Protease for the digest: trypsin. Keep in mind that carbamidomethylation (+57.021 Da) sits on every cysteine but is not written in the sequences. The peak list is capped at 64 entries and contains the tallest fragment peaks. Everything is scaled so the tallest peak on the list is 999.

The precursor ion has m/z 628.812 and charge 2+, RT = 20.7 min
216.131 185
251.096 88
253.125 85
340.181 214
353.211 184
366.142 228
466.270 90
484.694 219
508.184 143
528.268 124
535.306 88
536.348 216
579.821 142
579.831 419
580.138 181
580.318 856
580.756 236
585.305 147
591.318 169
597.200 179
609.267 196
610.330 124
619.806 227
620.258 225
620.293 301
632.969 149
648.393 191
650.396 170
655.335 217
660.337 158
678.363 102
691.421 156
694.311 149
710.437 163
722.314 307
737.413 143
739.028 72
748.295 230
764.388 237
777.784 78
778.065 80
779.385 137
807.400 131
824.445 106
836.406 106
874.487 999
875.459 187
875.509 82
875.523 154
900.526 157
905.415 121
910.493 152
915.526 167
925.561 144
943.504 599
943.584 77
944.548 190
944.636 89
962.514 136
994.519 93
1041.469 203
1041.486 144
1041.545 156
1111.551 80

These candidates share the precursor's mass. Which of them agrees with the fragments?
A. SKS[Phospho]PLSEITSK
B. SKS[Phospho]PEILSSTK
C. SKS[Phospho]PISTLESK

Best fit: B
Number of matched b and y ions: 4 for A, 7 for B and 4 for C.

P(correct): 98%
Peak labels: {"b2": 216.131, "y5": 535.306, "p-H3PO4²⁺": 579.821, "y10²⁺": 585.305, "p-H2O²⁺": 619.806, "p-NH3²⁺": 620.293, "y6": 648.393, "b6": 722.314, "b7-H3PO4": 737.413, "b8-H3PO4": 824.445, "y8": 874.487, "b8-NH3": 905.415, "y9-H3PO4": 943.504, "y9": 1041.486}